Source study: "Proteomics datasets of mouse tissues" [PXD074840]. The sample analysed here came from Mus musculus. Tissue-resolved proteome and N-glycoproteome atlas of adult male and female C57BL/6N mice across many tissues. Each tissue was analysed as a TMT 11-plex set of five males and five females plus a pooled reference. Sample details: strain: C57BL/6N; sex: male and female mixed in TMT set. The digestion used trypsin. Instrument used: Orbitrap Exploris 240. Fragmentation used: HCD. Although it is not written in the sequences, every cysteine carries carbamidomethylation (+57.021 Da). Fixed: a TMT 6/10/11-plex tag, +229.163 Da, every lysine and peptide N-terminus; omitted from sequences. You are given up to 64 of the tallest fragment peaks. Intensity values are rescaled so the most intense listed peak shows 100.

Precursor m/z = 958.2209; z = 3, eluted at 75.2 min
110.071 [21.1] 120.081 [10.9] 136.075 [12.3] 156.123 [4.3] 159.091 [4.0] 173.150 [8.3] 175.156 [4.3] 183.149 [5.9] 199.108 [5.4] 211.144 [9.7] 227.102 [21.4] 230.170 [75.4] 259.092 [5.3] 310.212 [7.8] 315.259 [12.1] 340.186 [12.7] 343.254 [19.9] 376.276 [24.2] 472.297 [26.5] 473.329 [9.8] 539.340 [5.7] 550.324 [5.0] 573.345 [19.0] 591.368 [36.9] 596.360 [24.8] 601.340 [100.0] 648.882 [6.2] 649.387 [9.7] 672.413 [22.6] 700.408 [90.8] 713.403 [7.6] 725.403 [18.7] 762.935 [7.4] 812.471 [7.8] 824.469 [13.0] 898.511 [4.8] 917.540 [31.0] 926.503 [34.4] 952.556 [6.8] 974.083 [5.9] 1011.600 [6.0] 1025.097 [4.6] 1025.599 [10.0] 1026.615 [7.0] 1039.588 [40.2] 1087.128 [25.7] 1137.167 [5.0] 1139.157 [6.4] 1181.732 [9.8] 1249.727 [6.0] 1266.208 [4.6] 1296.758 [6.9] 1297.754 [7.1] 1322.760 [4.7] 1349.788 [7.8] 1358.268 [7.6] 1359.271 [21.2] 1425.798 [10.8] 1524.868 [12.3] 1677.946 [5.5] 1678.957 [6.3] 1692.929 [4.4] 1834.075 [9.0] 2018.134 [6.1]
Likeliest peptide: IEEVPELPLVVEDKVEGYK
ID confidence: high, 99%
Modifications: only the fixed ones; Chemical formula: C124[13C]12H221N24[15N]3O39; Monoisotopic mass: 2871.6454 Da; Precursor error: -1.6 ppm; Matched intensity: 85%; From protein: Large ribosomal subunit protein uL4 (Rpl4, Q9D8E6); Taxon: Mus musculus; Precursor neutral mass: 2871.641 Da
Fragment assignments: 136.075 Y immonium; 183.149 internal LP-CO; 199.108 internal PE-CO; 211.144 internal LP; 227.102 internal PE; 230.170 cleaved tag; 259.092 internal EE; 310.212 internal PLV; 315.259 a(1); 340.186 internal PEL; 343.254 b(1); 376.276 y(1); 472.297 b(2); 539.340 y(2); 550.324 internal PELPL; 573.345 a(3); 591.368 y(6)^2+; 596.360 y(3); 601.340 b(3); 648.882 y(7)^2+; 649.387 y(7)^2+ 13C; 672.413 a(4); 700.408 b(4); 713.403 y(8)^2+; 725.403 y(4); 762.935 y(9)^2+; 812.471 y(10)^2+; 824.469 y(5); 898.511 a(6); 917.540 y(12)^2+; 926.503 b(6); 952.556 parent-NH3^3+; 974.083 y(13)^2+; 1025.097 b(14)^2+; 1025.599 b(14)^2+ 13C; 1039.588 b(7); 1087.128 y(15)^2+; 1139.157 b(16)^2+; 1181.732 y(6); 1249.727 b(9); 1296.758 y(7); 1297.754 y(7) 13C; 1425.798 y(8); 1524.868 y(9); 1834.075 y(12)